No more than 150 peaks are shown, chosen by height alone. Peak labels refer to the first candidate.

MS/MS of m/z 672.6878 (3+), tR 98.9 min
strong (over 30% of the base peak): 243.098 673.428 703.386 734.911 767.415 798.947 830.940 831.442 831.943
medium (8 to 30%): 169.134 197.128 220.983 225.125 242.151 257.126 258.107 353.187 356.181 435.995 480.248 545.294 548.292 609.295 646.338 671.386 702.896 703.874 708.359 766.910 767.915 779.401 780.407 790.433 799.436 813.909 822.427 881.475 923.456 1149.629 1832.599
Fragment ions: y4 (480.25), y5 (609.30), y6 (708.36), y7 (779.40), y11++ (646.34), y13++ (766.91), y14++ (830.94), b2 (243.10), b3 (356.18), b7 (881.48), y5-CH4SO (545.29), y13-CH4SO++ (734.91), y14-NH3++ (822.43), y13++ 13C (767.42), y13++ 13C2 (767.92), y7 13C (780.41), y14++ 13C (831.44), y14++ 13C2 (831.94)
Candidate peptides:
1. [+42.0106]-AELQQLRVQEAVESM[+15.9949]VK (confidence 99%)
Theoretical neutral mass: 2015.0357 Da
Mass error: +2.9 ppm
Explained intensity: 52%
Neutral mass: 2015.042 Da
Order not fixed by the main ion series: A1-E2, Q5-L6, V8-E10, S14-K17

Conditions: The sample was sourced from Homo sapiens. The sample was digested using trypsin. Recorded with HCD fragmentation (instrument: Orbitrap Exploris 480).